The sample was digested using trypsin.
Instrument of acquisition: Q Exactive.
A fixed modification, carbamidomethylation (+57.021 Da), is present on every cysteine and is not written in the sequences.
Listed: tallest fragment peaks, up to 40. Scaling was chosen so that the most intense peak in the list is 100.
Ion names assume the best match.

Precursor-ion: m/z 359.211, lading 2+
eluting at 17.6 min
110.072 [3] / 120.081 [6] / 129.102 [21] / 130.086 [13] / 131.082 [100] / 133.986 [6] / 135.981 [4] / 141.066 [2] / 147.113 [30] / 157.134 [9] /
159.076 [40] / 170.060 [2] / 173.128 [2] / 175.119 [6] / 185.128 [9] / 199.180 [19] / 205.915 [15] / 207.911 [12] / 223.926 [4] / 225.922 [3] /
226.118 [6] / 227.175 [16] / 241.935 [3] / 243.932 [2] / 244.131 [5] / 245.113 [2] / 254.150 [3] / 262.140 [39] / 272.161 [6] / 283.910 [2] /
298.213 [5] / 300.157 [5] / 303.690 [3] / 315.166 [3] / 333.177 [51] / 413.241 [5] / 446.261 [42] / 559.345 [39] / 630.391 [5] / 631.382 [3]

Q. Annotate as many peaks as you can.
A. 129.102 -> y1-H2O | 130.086 -> y1-NH3 | 131.082 -> a2 | 141.066 -> b2-H2O | 147.113 -> y1 | 157.134 -> int AL-CO | 159.076 -> b2 | 185.128 -> int AL | 199.180 -> int LL-CO | 227.175 -> int LL | 244.131 -> y2-H2O | 245.113 -> y2-NH3 | 254.150 -> b3-H2O | 262.140 -> y2 | 272.161 -> b3 | 298.213 -> int ALL | 300.157 -> int LAD | 315.166 -> y3-H2O | 333.177 -> y3 | 413.241 -> int LLAD | 446.261 -> y4 | 559.345 -> y5

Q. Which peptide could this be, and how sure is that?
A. SALLADK, probability 99%

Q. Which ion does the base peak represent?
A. m/z 131.082 is identified as a2, representing the first 2 residues (SA), charge 1+, minus CO.

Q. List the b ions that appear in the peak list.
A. b2 and b3.

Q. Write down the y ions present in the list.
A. y1, y2, y3, y4 and y5.